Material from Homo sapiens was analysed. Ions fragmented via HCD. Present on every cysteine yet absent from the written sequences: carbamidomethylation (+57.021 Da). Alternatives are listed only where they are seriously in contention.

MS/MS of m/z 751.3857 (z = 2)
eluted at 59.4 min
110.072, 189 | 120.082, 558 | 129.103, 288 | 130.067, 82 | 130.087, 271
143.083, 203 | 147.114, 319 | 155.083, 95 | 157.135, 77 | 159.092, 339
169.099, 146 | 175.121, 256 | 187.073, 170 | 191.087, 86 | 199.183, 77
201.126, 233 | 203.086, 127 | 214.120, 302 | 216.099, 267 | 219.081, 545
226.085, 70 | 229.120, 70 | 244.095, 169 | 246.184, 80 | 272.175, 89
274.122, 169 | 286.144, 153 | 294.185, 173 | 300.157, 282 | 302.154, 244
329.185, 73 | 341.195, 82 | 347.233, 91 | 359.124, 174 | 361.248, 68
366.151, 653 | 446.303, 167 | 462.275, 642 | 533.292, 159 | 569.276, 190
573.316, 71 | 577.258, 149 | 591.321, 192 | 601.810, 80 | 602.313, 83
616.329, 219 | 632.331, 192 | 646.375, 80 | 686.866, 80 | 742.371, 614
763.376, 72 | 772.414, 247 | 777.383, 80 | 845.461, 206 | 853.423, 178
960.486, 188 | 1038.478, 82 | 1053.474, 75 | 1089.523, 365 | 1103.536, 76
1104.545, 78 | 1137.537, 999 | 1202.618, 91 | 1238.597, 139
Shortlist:
1. EGLIEDHFDVTVK (confident, 99%)
Molecular formula: C67H104N16O23
Error: +7.2 ppm
Bonds covered: 10 of 12
Taxon: Homo sapiens
Assignments: 110.072 -> Imm-H | 120.082 -> Imm-F | 129.103 -> y1-H2O | 130.087 -> y1-NH3 | 147.114 -> y1 | 187.073 -> b2 | 246.184 -> y2 | 300.157 -> b3 | 347.233 -> y3 | 446.303 -> y4 | 569.276 -> b10-H2O^2+ | 601.810 -> y10^2+ | 602.313 -> y10^2+ isotope | 686.866 -> y12^2+ | 742.371 -> parent-H2O^2+ | 845.461 -> y7 | 960.486 -> y8 | 1038.478 -> b9-H2O | 1089.523 -> y9 | 1137.537 -> b10-H2O | 1202.618 -> y10 | 1238.597 -> b11-H2O